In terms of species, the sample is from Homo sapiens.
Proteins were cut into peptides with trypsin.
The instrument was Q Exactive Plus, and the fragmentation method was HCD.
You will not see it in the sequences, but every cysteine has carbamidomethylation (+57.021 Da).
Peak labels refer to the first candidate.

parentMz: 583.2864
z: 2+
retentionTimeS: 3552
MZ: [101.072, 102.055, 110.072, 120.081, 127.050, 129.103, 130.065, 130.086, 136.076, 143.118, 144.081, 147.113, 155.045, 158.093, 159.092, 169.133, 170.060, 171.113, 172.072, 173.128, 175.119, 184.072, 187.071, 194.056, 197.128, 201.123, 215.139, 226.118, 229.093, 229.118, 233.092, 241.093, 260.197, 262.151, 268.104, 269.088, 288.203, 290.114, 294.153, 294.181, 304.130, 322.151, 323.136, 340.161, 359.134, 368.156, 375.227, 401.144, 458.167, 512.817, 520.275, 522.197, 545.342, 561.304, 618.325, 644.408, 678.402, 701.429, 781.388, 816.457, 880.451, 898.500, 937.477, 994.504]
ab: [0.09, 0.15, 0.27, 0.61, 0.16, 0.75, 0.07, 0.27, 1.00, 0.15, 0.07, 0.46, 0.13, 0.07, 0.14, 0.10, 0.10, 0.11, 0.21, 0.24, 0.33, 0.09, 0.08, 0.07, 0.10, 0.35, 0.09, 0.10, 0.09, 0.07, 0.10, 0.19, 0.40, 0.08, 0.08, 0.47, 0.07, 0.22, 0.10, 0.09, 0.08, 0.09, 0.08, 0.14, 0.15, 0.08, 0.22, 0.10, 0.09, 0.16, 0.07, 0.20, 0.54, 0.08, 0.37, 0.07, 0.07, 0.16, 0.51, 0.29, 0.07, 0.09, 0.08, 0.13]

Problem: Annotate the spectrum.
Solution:
- y1, 147.113
- y2, 260.197
- y3, 375.227
- y4, 561.304
- y5, 618.325
- y6, 781.388
- y7, 880.451
- y8, 937.477
- y9, 994.504
- b2, 172.072
- b3, 229.093
- y1-H2O, 129.103
- y1-NH3, 130.086
- b2-NH3, 155.045
- b4-H2O, 268.104
- b4-NH3, 269.088
- b5-NH3, 368.156
- internal GWD, 359.134
- internal YGWD, 522.197
- imm(Y), 136.076
- imm(W), 159.092

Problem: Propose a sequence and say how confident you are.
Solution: GNGGVYGWDLK 0.99

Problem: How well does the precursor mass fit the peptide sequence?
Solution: Error in ppm: +1.6 (calculated m/z 583.2855).